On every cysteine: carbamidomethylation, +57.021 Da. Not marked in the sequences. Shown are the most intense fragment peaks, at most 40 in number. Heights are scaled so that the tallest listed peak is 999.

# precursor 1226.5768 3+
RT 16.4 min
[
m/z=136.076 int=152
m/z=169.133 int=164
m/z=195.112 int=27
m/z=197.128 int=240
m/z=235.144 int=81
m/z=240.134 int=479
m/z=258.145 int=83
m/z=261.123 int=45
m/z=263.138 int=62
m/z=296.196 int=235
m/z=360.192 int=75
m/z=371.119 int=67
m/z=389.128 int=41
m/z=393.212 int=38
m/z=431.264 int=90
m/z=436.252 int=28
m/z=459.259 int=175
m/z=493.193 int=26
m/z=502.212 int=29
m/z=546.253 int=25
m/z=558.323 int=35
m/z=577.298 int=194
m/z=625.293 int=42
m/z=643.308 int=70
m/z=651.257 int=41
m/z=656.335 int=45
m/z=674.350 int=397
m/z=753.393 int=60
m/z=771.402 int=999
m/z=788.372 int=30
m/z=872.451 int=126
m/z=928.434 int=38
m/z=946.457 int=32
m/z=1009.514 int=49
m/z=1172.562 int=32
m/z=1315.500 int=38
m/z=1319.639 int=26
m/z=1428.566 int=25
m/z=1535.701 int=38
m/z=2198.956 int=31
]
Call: GTVYPVVYVDDSAILDCQFSEFYHTPPPGFEK
Confidence in the match: 0.90
Next best: none
Elemental formula: C171H241N37O52S
Monoisotopic mass: 3676.7072 Da
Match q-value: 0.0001
Measured neutral mass: 3676.709 Da
Explained peaks: 771.402 (y7+) | 240.134 (b3-H2O+) | 674.350 (y6+) | 197.128 (int. PV) | 296.196 (int. PVV) | 577.298 (y5+) | 459.259 (int. VYPV) | 169.133 (int. PV-CO) | 136.076 (immonium Y) | 872.451 (y8+) | 258.145 (b3+) | 235.144 (int. VY-CO) | 360.192 (int. VYP) | 263.138 (int. VY) | 753.393 (y7-H2O+) | 1009.514 (y9+) | 656.335 (y6-H2O+) | 261.123 (int. YP) | 625.293 (int. PPPGFE) | 389.128 (int. DDSA) | 393.212 (int. TPPP) | 1535.701 (y13+) | 1172.562 (y10+) | 195.112 (int. PP) | 493.193 (int. YVDD) | 1319.639 (y11+)

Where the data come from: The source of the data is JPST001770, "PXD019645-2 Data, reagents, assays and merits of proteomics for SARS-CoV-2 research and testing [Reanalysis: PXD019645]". Digested with trypsin. What were the spectra measured on? Orbitrap Fusion Lumos.